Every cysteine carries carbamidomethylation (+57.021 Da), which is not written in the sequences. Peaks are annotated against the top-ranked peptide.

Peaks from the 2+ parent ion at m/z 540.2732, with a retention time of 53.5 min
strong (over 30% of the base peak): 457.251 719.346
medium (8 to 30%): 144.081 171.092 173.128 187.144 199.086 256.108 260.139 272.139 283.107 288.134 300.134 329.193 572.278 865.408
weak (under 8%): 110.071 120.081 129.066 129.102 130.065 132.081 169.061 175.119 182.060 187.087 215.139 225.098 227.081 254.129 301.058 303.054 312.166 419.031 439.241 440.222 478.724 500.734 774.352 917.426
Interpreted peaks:
129.102,y1-H2O
187.144,a2
215.139,b2
254.129,y5^2
865.408,y9
Proposed sequence: TLGGMLSDASK
Reliability: low, 60%
Also possible: none in contention

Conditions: Biological source: Phaffia rhodozyma. Conditions of this sample: strain: CBS 6938; material: cells; time: 12 h culture; extract: K-ε-GG ubiquitin remnant peptide enrichment. The proteins underwent trypsin digestion. Precursors were fragmented using HCD; instrument: Q Exactive HF-X.